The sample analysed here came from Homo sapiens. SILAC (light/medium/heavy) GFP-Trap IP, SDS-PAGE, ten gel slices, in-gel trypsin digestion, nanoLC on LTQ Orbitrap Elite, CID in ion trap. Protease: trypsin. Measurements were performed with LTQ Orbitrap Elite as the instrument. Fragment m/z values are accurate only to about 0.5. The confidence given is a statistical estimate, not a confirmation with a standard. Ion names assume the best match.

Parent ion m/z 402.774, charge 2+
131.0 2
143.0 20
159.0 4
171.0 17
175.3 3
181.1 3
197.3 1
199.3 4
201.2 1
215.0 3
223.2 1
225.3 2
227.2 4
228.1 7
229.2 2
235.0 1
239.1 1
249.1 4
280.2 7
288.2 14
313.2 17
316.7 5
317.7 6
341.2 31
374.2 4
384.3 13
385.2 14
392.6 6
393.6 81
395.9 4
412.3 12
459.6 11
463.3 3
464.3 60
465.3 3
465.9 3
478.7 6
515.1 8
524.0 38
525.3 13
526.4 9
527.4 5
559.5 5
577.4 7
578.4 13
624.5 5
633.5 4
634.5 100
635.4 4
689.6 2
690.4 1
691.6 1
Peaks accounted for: 181.1 is y1 +R[Label:13C(6)], 280.2 is y2 +V, 464.3 is y4 +AI, 577.4 is y5 +L, 634.5 is y6 +G, 317.7 is y6^2+, 171.0 is b2 +GI, 228.1 is b3 +G, 341.2 is b4 +L, 412.3 is b5 +A, 624.5 is b7 +IV, 143.0 is a2, 313.2 is a4, 384.3 is a5, 393.6 is prec-H2O^2+, 465.3 is y4 iso1, 635.4 is y6 iso1
Best candidate: GIGLAIVR[Label:13C(6)] - 0.99
Modified residues: a heavy SILAC label on R8 | Matched intensity: 66% | Bond coverage: 6 of 7 | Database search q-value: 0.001 | Taxon: Homo sapiens | Order not fixed by the main ion series: G1-I2